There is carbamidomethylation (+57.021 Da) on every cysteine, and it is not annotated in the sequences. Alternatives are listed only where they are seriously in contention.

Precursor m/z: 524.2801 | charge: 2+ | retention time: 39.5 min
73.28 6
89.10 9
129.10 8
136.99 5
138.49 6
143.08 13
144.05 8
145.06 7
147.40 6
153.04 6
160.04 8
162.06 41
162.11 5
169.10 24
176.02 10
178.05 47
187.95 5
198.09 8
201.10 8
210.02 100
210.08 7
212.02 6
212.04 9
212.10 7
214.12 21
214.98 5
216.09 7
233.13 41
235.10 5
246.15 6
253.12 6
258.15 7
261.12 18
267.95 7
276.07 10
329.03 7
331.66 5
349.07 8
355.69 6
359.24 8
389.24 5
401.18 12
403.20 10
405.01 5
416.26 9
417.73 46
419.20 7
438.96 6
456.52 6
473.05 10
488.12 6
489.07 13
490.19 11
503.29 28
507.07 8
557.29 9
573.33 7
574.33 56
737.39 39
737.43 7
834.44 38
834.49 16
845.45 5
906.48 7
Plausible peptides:
#1 AAAPYASAVAR	secure, 99%
Calculated mass: 1046.5509 Da | Precursor mass error: -5.0 ppm | Backbone bonds with an ion: 7 of 10 | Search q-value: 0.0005 | Stretches of unproven order: A8-V9, A10-R11
Peak annotations:
73.28 6 ?
89.10 9 ?
129.10 8 ?
136.99 5 ?
138.49 6 ?
143.08 13 b2
144.05 8 ?
145.06 7 ?
147.40 6 ?
153.04 6 ?
160.04 8 ?
162.06 41 ?
162.11 5 ?
169.10 24 ?
176.02 10 ?
178.05 47 ?
187.95 5 ?
198.09 8 ?
201.10 8 ?
210.02 100 ?
210.08 7 ?
212.02 6 ?
212.04 9 ?
212.10 7 ?
214.12 21 b3
214.98 5 ?
216.09 7 ?
233.13 41 ?
235.10 5 ?
246.15 6 y2
253.12 6 ?
258.15 7 ?
261.12 18 ?
267.95 7 ?
276.07 10 ?
329.03 7 ?
331.66 5 ?
349.07 8 ?
355.69 6 ?
359.24 8 ?
389.24 5 ?
401.18 12 ?
403.20 10 int AAPY
405.01 5 ?
416.26 9 y4
417.73 46 y8++
419.20 7 ?
438.96 6 ?
456.52 6 ?
473.05 10 ?
488.12 6 ?
489.07 13 ?
490.19 11 ?
503.29 28 y5
507.07 8 ?
557.29 9 ?
573.33 7 ?
574.33 56 y6
737.39 39 y7
737.43 7 ?
834.44 38 y8
834.49 16 ?
845.45 5 ?
906.48 7 ?

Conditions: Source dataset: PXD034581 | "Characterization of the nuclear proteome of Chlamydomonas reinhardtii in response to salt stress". Taxonomy: Chlamydomonas reinhardtii. Sample conditions: strain: CC-503 cw92 mt+; material: cells; extract: nuclear proteins; medium: TAP medium; time: 24 h. Proteins were cut into peptides with trypsin. Measurements were performed with maXis as the instrument.